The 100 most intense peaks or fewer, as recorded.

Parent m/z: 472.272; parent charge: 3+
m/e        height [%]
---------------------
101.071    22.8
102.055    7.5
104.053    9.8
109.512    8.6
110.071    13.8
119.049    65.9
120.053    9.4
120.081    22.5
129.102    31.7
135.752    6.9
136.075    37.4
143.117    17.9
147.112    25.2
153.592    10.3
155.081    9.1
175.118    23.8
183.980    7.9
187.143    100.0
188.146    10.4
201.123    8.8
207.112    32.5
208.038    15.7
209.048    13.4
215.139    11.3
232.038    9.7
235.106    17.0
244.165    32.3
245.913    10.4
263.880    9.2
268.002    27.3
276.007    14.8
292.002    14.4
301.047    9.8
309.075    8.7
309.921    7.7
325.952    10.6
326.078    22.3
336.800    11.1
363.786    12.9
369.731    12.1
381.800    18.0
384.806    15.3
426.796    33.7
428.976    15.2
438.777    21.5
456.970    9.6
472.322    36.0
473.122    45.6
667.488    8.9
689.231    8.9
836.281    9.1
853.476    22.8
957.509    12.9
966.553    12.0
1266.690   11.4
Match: TIAYIDGRPLAPK
Est. probability: 0.90
Mods: none
Chemical formula: C65H107N17O18
Explained intensity: 25%
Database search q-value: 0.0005
Taxon: Nitrospira moscoviensis
Measured neutral mass: 1413.794 Da
Matched peaks:
- 129.102: y1-H2O+
- 136.075: Imm-Y
- 147.112: y1+
- 187.143: a2+
- 188.146: a2+ iso1
- 215.139: b2+
- 244.165: y2+
- 369.731: y7++

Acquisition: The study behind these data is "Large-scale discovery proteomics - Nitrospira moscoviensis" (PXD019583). The sample under study is from Nitrospira moscoviensis. Recorded for this sample: run type: fraction series; strain: M-1; genome: NZ_CP011801.1; material: cells; medium: NOB mineral salts medium with nitrite; setting: membrane bioreactor, steady state; extract: soluble protein fraction, high pH reversed-phase fractionated; fraction: high pH fraction 8. The sample was digested using trypsin. Instrument for these spectra: Q Exactive.